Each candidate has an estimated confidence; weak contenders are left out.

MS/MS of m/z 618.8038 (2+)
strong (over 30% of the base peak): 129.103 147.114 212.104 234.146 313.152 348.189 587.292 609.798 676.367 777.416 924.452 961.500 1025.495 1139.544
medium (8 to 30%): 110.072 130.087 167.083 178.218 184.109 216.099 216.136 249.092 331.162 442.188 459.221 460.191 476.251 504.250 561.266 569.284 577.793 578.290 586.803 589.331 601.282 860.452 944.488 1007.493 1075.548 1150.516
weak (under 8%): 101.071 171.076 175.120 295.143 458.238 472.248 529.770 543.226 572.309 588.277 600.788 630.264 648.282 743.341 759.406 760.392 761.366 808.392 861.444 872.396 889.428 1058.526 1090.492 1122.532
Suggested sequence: PNTM(ox)TSLQNSK - very high, 99%
Modifications: oxidation on M4
Formula: C49H85N15O20S
Calculated monoisotopic mass: 1235.5816 Da
Precursor mass error: +9.2 ppm
Bond coverage: 10 of 10
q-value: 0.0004
Observed mass: 1235.593 Da
Residues the ladder does not order: none
What each peak is: 212.104: b2, 609.798: precursor-H2O++, 777.416: y7, 1025.495: y9, 961.500: y9-CH4SO, 348.189: y3, 129.103: y1-H2O, 676.367: y6, 234.146: y2, 313.152: b3, 147.114: y1, 1139.544: y10, 924.452: y8, 586.803: precursor-CH4SO++, 184.109: a2, 860.452: y8-CH4SO, 459.221: y4-NH3, 589.331: y5, 476.251: y4, 1075.548: y10-CH4SO, 331.162: y3-NH3, 504.250: y9-H2O++, 561.266: y10-H2O++, 460.191: b4, 130.087: y1-NH3, 216.099: internal NT, 1007.493: y9-H2O, 216.136: y2-H2O, 249.092: internal TM(ox), 760.392: y7-NH3, 759.406: y7-H2O, 543.226: b5-H2O, 743.341: b7-H2O, 458.238: y4-H2O, 295.143: b3-H2O, 630.264: b6-H2O, 1090.492: b10, 861.444: y8-CH4SO isotope, 101.071: immonium Q, 872.396: b8-NH3, 572.309: y5-NH3

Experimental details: Conditions of this sample: run type: standard; material: synthetic tryptic peptide pool. Fragment spectra were generated by HCD and measured on Orbitrap Fusion ETD. The peptides are synthetic standards.